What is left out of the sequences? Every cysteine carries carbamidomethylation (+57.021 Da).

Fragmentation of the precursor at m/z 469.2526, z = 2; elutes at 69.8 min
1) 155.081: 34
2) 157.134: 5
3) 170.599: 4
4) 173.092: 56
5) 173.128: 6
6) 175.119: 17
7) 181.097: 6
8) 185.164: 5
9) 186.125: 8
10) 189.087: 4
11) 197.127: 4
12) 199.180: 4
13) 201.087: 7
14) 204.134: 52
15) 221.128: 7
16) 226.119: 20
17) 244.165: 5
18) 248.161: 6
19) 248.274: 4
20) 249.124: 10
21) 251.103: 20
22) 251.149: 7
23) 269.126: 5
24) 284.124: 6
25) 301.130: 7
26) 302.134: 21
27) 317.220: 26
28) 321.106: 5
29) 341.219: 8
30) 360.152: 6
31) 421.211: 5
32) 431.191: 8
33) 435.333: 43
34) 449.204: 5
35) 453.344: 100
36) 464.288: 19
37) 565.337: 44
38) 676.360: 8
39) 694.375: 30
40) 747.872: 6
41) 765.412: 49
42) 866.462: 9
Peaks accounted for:
y2 +GK 204.13
y3 +L 317.22
y4 +F 464.29
y5 +T 565.34
y6 +E 694.38
y7 +A 765.41
y8 +T 866.46
b2 +AT 173.09
y2-H2O 186.13
y6-H2O 676.36
b2-H2O 155.08
b3-H2O 226.12
internal AE 201.09
internal TF-CO 221.13
internal TF 249.12
internal TAE-H2O 284.12
internal TAE 302.13
internal AETF 449.20
Best match: ATAETFLGK
Confidence: 0.99
Modified residues: none
Bonds covered: 7 of 8
Precursor neutral mass: 936.491 Da

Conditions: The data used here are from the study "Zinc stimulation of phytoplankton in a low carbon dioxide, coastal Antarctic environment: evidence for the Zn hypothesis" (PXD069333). Conditions of this sample: organism: marine phytoplankton community (marine metagenome); material: seawater particulate biomass on GFF filter; setting: coastal Antarctic surface ocean, shipboard incubation; treatment: unamended control. The digestion used trypsin. Run on Orbitrap Fusion.